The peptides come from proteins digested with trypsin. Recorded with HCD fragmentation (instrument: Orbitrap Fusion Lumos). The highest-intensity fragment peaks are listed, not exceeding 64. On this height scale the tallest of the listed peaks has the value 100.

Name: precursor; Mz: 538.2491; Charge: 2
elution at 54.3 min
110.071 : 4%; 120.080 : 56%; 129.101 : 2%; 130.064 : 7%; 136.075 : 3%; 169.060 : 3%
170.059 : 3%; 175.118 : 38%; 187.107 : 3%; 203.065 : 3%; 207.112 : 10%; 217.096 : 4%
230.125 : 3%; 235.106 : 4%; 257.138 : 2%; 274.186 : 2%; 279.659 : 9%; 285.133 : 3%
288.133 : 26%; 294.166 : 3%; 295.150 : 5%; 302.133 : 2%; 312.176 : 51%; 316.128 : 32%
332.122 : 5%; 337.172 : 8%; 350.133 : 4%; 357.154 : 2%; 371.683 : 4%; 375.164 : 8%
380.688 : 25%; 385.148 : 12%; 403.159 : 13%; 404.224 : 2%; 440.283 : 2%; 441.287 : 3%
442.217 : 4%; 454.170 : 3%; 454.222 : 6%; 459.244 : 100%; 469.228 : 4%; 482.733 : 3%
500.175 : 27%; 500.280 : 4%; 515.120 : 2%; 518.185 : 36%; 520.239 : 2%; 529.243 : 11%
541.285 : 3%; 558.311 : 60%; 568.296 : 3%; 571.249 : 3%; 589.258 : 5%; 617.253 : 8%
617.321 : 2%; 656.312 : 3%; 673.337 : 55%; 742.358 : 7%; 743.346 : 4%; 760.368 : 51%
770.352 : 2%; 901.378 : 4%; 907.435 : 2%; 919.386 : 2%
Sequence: [Gln->pyro-Glu]-QGFSDVFHR (confidence 0.99)
Theoretical neutral mass: 1074.4883 Da | Error: -4.3 ppm | Bond coverage: 8 of 8 | Measured neutral mass: 1074.484 Da | Order not shown by the fragments: none
What each peak is: 175.118 = y1, 312.176 = y2, 459.244 = y3, 558.311 = y4, 279.659 = y4++, 673.337 = y5, 337.172 = y5++, 760.368 = y6, 380.688 = y6++, 907.435 = y7, 454.222 = y7++, 482.733 = y8++, 169.060 = b2, 316.128 = b3, 403.159 = b4, 518.185 = b5, 617.253 = b6, 901.378 = b8, 294.166 = y2-H2O, 295.150 = y2-NH3, 442.217 = y3-NH3, 541.285 = y4-NH3, 656.312 = y5-NH3, 742.358 = y6-H2O, 743.346 = y6-NH3, 371.683 = y6-H2O++, 385.148 = b4-H2O, 500.175 = b5-H2O, 288.133 = a3, 375.164 = a4, 589.258 = a6, 529.243 = precursor-H2O++, 203.065 = int. SD, 207.112 = int. FS-CO, 217.096 = int. FS-H2O, 235.106 = int. FS, 257.138 = int. FH-CO, 285.133 = int. FH, 302.133 = int. SDV, 332.122 = int. FSD-H2O, 350.133 = int. FSD, 110.071 = immonium H, 120.080 = immonium F